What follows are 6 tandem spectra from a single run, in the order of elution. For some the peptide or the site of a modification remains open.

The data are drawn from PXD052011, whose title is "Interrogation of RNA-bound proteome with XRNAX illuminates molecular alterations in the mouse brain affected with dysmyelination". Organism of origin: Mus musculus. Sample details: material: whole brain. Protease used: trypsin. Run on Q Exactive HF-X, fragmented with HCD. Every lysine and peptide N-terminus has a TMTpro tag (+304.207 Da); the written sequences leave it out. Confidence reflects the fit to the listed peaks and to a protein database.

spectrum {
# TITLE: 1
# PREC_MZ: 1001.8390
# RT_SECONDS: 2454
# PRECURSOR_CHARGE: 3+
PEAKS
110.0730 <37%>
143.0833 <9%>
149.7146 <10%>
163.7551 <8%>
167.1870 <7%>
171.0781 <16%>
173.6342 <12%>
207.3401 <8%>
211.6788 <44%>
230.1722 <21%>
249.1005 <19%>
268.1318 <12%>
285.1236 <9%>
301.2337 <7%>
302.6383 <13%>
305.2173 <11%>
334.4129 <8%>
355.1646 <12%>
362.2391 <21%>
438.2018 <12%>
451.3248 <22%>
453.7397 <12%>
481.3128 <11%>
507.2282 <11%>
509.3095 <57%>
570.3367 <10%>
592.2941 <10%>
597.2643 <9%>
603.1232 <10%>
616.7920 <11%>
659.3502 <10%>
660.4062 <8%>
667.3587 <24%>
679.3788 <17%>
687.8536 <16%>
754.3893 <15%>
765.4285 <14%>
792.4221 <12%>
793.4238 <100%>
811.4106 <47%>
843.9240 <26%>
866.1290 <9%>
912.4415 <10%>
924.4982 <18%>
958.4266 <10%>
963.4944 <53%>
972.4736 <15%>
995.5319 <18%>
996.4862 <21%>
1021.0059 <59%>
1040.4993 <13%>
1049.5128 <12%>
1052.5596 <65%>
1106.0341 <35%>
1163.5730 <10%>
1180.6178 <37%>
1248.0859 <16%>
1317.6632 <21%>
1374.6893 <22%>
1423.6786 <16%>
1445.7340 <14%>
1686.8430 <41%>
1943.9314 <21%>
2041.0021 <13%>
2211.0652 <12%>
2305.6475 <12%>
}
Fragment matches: 667.3587 is y7; 754.3893 is y8 +S; 811.4106 is y9 +G; 924.4982 is y10 +I; 995.5319 is y11 +A; 1052.5596 is y12 +G; 1180.6178 is y13 +Q; 659.3502 is y14(2+) +H; 1374.6893 is y15 +G; 687.8536 is y15(2+); 1445.7340 is y16 +A; 1686.8430 is y19 +P(+15.99)GA; 843.9240 is y19(2+); 1943.9314 is y22 +P(+15.99)GS; 972.4736 is y22(2+); 2041.0021 is y23 +P; 1021.0059 is y23(2+); 1049.5128 is y24(2+) +G; 2211.0652 is y25 +P(+15.99); 1106.0341 is y25(2+); 1248.0859 is y28(2+) +P(+15.99)GN; 362.2391 is b1 +G; 509.3095 is b2 +F; 679.3788 is b4 +P(+15.99)G; 793.4238 is b5 +N; 963.4944 is b7 +P(+15.99)G; 1317.6632 is b11; 912.4415 is b17(2+); 1040.4993 is b20(2+) +QGA; 453.7397 is y10-18(2+); 1163.5730 is y13-17; 481.3128 is a2; 765.4285 is a5; 143.0833 is internal AA; 171.0781 is internal P(+15.99)G; 268.1318 is internal P(+15.99)GP; 285.1236 is internal P(+15.99)GN; 355.1646 is internal PP(+15.99)GS; 438.2018 is internal P(+15.99)GPP(+15.99)G; 110.0730 is immonium H; 305.2173 is whole tag
Top hit: GFP(+15.99)GNP(+15.99)GPP(+15.99)GSP(+15.99)GAAGHQGAIGSP(+15.99)GPAGPR (confidence 65%)

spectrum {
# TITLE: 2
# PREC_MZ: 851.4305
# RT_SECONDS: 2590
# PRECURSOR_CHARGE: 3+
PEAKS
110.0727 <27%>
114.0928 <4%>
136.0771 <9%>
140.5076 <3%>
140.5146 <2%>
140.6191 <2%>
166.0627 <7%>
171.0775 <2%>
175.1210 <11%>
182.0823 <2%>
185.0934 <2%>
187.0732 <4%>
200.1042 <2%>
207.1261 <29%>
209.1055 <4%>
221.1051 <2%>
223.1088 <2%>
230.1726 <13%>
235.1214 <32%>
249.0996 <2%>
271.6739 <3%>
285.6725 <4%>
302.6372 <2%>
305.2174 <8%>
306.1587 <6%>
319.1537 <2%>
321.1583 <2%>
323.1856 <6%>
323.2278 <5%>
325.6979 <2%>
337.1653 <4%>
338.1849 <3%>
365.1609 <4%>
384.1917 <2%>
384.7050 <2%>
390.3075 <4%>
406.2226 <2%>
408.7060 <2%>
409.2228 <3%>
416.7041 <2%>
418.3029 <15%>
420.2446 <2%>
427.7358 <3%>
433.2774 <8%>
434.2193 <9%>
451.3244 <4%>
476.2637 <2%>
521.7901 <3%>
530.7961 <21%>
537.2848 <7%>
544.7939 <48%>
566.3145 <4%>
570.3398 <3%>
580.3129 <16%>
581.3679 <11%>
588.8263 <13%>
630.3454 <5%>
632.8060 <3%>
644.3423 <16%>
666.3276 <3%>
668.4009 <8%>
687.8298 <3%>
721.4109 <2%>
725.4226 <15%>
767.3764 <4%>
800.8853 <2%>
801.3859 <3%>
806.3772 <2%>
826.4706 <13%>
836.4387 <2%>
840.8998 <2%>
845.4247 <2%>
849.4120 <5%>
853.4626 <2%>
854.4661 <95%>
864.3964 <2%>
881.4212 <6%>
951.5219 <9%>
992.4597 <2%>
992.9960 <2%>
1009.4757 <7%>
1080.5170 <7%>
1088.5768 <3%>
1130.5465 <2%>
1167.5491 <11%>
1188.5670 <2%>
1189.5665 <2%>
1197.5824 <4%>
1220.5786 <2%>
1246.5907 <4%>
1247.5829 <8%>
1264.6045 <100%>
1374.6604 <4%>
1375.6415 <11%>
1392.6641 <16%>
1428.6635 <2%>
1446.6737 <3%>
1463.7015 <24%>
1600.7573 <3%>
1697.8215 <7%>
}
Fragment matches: 175.1210 is y1 +R; 338.1849 is y2 +Y; 409.2228 is y3 +A; 537.2848 is y4 +Q; 666.3276 is y5 +E; 767.3764 is y6 +T; 384.1917 is y6(2+); 881.4212 is y7 +N; 1009.4757 is y8 +Q; 1080.5170 is y9 +A; 1167.5491 is y10 +S; 1264.6045 is y11 +P; 632.8060 is y11(2+); 1392.6641 is y12 +Q; 1463.7015 is y13 +A; 1600.7573 is y14 +H; 800.8853 is y14(2+); 1697.8215 is y15 +P; 849.4120 is y15(2+); 418.3029 is b1 +L; 581.3679 is b2 +Y; 668.4009 is b3 +S; 725.4226 is b4 +G; 854.4661 is b5 +E; 951.5219 is b6 +P; 1088.5768 is b7 +H; 544.7939 is b7(2+); 580.3129 is b8(2+) +A; 644.3423 is b9(2+) +Q; 321.1583 is y2-17; 864.3964 is y7-17; 992.4597 is y8-17; 1246.5907 is y11-18; 1247.5829 is y11-17; 1374.6604 is y12-18; 1375.6415 is y12-17; 687.8298 is y12-18(2+); 1446.6737 is y13-17; 840.8998 is y15-17(2+); 390.3075 is a1; 826.4706 is a5; 845.4247 is parent-17(3+); 185.0934 is internal PS; 187.0732 is internal GE; 200.1042 is internal AQ; 207.1261 is internal PH-28; 209.1055 is internal HA; 235.1214 is internal PH; 306.1587 is internal PHA; 337.1653 is internal HAQ; 434.2193 is internal PHAQ; 110.0727 is immonium H; 136.0771 is immonium Y; 305.2174 is whole tag; 801.3859 is y14(2+) M+1
Top hit: LYSGEPHAQPSAQNTEQAYR isolated at M+1 (confidence 99%)
PTMs: only the fixed ones
Cleavages seen: 19 of 19
Taxon: Mus musculus

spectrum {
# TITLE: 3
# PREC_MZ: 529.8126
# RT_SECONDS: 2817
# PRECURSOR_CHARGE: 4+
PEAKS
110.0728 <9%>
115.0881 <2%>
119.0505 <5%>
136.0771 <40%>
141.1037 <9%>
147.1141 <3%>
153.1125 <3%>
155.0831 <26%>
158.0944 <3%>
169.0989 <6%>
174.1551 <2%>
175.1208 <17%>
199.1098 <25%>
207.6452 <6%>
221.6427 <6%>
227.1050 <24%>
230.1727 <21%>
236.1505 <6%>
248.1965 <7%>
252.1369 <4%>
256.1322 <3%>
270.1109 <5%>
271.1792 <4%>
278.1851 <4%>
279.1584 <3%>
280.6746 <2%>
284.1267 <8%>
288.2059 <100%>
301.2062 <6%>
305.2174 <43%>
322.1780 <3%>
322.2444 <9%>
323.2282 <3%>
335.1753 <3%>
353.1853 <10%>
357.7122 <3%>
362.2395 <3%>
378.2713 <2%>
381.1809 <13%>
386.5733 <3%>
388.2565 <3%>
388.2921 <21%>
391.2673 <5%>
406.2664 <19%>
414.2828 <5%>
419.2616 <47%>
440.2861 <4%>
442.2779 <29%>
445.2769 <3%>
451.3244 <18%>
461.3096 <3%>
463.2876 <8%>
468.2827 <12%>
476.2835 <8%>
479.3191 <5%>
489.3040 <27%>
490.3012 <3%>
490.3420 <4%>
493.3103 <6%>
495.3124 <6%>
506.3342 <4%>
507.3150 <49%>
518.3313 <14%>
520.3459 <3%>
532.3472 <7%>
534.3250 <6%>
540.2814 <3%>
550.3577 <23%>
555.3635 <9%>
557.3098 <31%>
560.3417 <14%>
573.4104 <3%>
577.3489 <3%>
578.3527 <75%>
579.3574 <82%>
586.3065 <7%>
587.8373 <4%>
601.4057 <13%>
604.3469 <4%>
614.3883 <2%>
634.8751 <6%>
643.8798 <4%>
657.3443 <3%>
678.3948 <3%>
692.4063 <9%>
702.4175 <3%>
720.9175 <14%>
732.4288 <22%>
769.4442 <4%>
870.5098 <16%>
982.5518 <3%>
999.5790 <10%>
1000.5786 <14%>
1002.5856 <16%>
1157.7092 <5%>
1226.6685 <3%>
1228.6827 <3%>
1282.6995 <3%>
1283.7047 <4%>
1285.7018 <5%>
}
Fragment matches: 175.1208 is y1 +R; 288.2059 is y2 +L; 557.3098 is y5 +PGD; 279.1584 is y5(2+); 495.3124 is y6(2+) +K; 1157.7092 is y8 +PA; 579.3574 is y8(2+); 386.5733 is y8(3+); 643.8798 is y9(2+) +E; 692.4063 is y10(2+) +P; 720.9175 is y11(2+) +G; 769.4442 is y12(2+) +P; 406.2664 is b1 +T; 507.3150 is b2 +T; 578.3527 is b3 +A; 732.4288 is b5 +PG; 158.0944 is y1-17; 271.1792 is y2-17; 540.2814 is y5-17; 634.8751 is y9-18(2+); 489.3040 is b2-18; 560.3417 is b3-18; 378.2713 is a1; 479.3191 is a2; 550.3577 is a3; 141.1037 is internal AP-28; 155.0831 is internal PG; 169.0989 is internal AP; 199.1098 is internal PE-28; 227.1050 is internal PE; 252.1369 is internal PGP; 270.1109 is internal PGD; 284.1267 is internal GPE; 381.1809 is internal PGPE; 601.4057 is internal PAK; 702.4175 is internal KPGD; 870.5098 is internal PAKPGD; 305.2174 is whole tag
Top hit: TTAPGPEPAKPGDLR isolated at M+1 (confidence 99%)
PTMs: only the fixed ones
Cleavages seen: 11 of 14
Taxon: Mus musculus

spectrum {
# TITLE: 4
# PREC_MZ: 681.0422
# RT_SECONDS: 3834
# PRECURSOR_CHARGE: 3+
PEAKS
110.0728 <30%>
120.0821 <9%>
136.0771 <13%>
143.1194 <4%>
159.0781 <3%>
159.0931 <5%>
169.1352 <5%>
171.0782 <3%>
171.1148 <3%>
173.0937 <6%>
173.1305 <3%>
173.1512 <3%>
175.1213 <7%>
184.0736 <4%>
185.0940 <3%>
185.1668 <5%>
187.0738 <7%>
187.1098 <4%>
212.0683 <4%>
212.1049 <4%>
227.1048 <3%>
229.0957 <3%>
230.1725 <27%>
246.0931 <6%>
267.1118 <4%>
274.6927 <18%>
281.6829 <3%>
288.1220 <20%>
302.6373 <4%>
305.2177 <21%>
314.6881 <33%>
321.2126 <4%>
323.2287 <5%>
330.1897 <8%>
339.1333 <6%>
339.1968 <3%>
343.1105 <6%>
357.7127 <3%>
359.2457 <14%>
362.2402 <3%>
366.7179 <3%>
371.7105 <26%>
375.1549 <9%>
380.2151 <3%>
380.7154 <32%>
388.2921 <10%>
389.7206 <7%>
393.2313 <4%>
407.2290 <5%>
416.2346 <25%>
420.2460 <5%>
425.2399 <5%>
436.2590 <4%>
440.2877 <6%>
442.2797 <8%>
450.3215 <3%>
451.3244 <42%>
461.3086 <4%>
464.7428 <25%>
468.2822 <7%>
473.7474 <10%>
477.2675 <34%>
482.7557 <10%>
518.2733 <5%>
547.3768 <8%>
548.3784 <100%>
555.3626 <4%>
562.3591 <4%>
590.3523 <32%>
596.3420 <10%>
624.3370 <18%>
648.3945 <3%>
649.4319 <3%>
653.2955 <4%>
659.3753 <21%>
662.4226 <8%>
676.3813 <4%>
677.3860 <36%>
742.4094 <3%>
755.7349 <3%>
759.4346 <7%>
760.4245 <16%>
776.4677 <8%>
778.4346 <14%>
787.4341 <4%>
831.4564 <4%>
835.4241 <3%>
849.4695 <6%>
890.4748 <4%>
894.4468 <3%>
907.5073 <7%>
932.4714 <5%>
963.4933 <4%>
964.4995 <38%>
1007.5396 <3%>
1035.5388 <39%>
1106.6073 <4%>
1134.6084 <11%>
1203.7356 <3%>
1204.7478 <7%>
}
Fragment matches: 451.3244 is y1 +K; 548.3784 is y2 +P; 274.6927 is y2(2+); 662.4226 is y3 +N; 776.4677 is y4 +N; 907.5073 is y5 +M; 362.2402 is b1 +G; 477.2675 is b2 +D; 590.3523 is b3 +L; 677.3860 is b4 +S; 778.4346 is b5 +T; 849.4695 is b6 +A; 964.4995 is b7 +D; 1035.5388 is b8 +A; 1134.6084 is b9 +V; 759.4346 is y4-17; 890.4748 is y5-17; 659.3753 is b4-18; 760.4245 is b5-18; 831.4564 is b6-18; 562.3591 is a3; 1007.5396 is a8; 1106.6073 is a9; 143.1194 is internal AV-28; 159.0781 is internal AD-28; 171.1148 is internal AV; 173.0937 is internal TA; 187.0738 is internal AD; 212.1049 is internal NP; 229.0957 is internal NN; 246.0931 is internal MN; 288.1220 is internal TAD; 375.1549 is internal STAD; 305.2177 is whole tag
Top hit: GDLSTADAVMNNPK (confidence 99%)
PTMs: only the fixed ones
Cleavages seen: 13 of 13
Taxon: Bos taurus

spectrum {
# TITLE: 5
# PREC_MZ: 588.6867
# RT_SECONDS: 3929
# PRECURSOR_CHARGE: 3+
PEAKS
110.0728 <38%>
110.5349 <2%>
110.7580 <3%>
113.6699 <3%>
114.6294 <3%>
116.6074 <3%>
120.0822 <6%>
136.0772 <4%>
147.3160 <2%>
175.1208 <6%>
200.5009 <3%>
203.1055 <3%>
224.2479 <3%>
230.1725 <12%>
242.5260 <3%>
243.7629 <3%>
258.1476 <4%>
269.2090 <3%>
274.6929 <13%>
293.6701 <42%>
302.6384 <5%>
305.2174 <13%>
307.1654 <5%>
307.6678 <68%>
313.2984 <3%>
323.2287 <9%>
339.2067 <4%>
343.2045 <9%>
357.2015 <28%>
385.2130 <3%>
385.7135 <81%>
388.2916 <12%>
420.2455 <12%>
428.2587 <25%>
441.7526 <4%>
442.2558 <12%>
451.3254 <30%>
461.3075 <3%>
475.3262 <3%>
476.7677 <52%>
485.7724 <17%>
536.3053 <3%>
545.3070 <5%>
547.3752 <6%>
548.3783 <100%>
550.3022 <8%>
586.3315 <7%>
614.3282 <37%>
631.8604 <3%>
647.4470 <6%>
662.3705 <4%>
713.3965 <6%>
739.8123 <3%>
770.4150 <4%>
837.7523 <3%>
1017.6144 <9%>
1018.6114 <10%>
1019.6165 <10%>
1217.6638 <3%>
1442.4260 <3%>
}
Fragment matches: 451.3254 is y1 +K; 548.3783 is y2 +P; 274.6929 is y2(2+); 647.4470 is y3 +V; 420.2455 is b1 +N(+0.98); 614.3282 is b3 +GH; 307.6678 is b3(2+); 713.3965 is b4 +V; 357.2015 is b4(2+); 770.4150 is b5 +G; 385.7135 is b5(2+); 442.2558 is b6(2+) +I; 485.7724 is b7(2+) +S; 476.7677 is b7-18(2+); 550.3022 is b8-18(2+); 586.3315 is a3; 258.1476 is internal GIS; 110.0728 is immonium H; 120.0822 is immonium F; 305.2174 is whole tag
Top hit: N(+0.98)GHVGISFVPK (confidence 99%)
PTMs: deamidation on N1
Cleavages seen: 9 of 10
Taxon: Mus musculus

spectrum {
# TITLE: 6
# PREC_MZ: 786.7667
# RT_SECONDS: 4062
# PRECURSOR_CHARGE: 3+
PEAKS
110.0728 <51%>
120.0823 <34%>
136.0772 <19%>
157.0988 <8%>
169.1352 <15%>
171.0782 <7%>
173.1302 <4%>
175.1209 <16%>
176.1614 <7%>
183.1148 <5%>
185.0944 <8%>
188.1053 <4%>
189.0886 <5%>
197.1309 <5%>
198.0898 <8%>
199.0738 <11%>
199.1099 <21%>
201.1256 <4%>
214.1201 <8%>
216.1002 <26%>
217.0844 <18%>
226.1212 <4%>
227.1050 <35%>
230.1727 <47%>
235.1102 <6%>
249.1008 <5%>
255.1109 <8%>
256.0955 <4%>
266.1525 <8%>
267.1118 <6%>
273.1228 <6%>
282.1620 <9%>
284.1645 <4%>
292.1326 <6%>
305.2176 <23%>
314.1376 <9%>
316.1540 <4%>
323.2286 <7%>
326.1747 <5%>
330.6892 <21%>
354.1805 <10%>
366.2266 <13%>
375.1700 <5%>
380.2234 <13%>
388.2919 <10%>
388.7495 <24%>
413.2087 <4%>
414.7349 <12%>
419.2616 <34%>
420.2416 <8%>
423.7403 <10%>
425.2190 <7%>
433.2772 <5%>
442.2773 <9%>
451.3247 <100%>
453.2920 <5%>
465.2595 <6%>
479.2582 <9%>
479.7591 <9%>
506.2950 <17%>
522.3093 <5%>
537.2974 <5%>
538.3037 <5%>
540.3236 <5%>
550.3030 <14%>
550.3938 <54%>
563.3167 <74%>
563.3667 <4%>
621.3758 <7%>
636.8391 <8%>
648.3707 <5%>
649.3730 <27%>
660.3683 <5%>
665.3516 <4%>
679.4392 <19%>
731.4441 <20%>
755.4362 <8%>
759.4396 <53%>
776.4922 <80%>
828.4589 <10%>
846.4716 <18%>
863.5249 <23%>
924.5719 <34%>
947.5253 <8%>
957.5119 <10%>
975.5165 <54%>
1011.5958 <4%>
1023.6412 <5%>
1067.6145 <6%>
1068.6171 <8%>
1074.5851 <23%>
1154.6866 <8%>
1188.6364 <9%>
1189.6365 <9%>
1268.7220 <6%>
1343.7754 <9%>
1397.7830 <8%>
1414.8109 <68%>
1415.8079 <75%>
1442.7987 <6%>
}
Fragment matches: 451.3247 is y1 +K; 550.3938 is y2 +V; 679.4392 is y3 +E; 776.4922 is y4 +P; 388.7495 is y4(2+); 863.5249 is y5 +S; 1067.6145 is y7 +GF; 419.2616 is b1 +N; 506.2950 is b2 +S; 563.3167 is b3 +G; 660.3683 is b4 +P; 759.4396 is b5 +V; 846.4716 is b6 +S; 975.5165 is b7 +E; 1074.5851 is b8 +V; 1188.6364 is b9 +N; 828.4589 is b6-18; 957.5119 is b7-18; 731.4441 is a5; 947.5253 is a7; 157.0988 is internal SP-28; 169.1352 is internal PV-28; 185.0944 is internal SP; 188.1053 is internal NT-28; 189.0886 is internal SE-28; 197.1309 is internal PV; 198.0898 is internal NT-18; 199.0738 is internal SE-18; 199.1099 is internal PE-28; 214.1201 is internal VN; 216.1002 is internal NT; 217.0844 is internal SE; 227.1050 is internal PE; 235.1102 is internal FS; 255.1109 is internal NTG-18; 266.1525 is internal PVS-18; 273.1228 is internal NTG; 284.1645 is internal PVS; 292.1326 is internal GFS; 314.1376 is internal SPE; 316.1540 is internal VSE; 326.1747 is internal PEV; 413.2087 is internal PVSE; 120.0823 is immonium F; 305.2176 is whole tag; 1068.6171 is y7 M+1; 1189.6365 is b9 M+1
Top hit: NSGPVSEVNTGFSPEVK isolated at M+2 (confidence 85%); NSGPVSEVN(+0.98)TGFSPEVK isolated at M+1 (confidence 15%)
PTMs: only the fixed ones
Cleavages seen: 15 of 16
Taxon: Mus musculus